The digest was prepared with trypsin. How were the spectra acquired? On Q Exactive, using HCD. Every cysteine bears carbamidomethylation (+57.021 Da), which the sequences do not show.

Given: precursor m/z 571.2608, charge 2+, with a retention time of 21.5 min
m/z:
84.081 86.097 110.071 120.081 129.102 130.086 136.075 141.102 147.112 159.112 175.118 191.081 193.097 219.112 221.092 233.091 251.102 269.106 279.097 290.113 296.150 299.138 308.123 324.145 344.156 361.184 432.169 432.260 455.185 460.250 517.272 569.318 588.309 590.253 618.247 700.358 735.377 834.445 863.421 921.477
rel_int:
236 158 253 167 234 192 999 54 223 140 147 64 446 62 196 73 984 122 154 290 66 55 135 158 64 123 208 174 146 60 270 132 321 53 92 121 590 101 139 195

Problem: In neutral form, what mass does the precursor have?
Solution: It is 1140.507 Da, since (m/z − 1.00728) × 2 gives that value.

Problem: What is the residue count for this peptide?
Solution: 8 residues.

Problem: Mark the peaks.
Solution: 147.112 y(1), 432.260 y(3), 569.318 y(4), 700.358 y(5), 863.421 y(6), 279.097 b(2), 129.102 y(1)-H2O, 130.086 y(1)-NH3, 251.102 a(2), 269.106 int MH, 296.150 int HW-CO, 324.145 int HW, 432.169 int YMH, 455.185 int MHW, 618.247 int YMHW, 84.081 Imm-K-NH3, 110.071 Imm-H, 136.075 Imm-Y

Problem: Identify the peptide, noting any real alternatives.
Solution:
* DYYMHWVK, probability 99%